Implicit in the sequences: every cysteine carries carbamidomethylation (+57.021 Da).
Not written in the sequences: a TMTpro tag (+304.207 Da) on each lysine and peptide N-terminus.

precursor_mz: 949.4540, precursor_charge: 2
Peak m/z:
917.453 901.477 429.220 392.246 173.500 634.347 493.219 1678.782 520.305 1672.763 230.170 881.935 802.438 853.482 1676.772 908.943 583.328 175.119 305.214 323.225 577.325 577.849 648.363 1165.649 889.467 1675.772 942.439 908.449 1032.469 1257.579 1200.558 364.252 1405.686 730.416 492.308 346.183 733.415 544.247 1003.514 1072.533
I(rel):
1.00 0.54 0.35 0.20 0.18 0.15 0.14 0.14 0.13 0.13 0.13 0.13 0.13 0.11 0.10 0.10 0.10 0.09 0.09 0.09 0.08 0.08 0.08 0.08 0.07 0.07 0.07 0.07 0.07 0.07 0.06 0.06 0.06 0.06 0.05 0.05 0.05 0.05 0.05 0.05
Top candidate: SQGGPASNSSLDM[Oxidation]NGR
Reliability: 0.99
Precursor mass error: +0.7 ppm
Cleavages seen: 10 of 15
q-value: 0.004
Source protein: calcium/calmodulin-dependent protein kinase (Camkk2, F1LPT4)
Protein positions: 104-119
Organism: Rattus norvegicus
Precursor neutral mass: 1896.893 Da
Residues the ladder does not order: P5-A6, S9-D12, N14-G15
Peaks accounted for: y1 = 175.119; y3 = 346.183; y4 = 493.219; b1 = 392.246; b2 = 520.305; b3 = 577.325; b4 = 634.347; b6 = 802.438; b7 = 889.467; b8 = 1003.514; b12 = 1405.686; y4-CH4SO = 429.220; y5-CH4SO = 544.247; y10-CH4SO = 1032.469; y12-CH4SO = 1200.558; y13-CH4SO = 1257.579; b9-H2O = 1072.533; a1 = 364.252; a2 = 492.308; precursor-CH4SO(2+) = 917.453; cleaved tag = 305.214

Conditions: Organism(s): Rattus norvegicus. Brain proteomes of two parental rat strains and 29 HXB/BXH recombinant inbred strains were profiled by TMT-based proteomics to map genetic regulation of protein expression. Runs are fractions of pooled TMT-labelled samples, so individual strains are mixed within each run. Sample conditions: material: whole brain. The proteins underwent trypsin digestion. Instrument and fragmentation method: Orbitrap Fusion, HCD.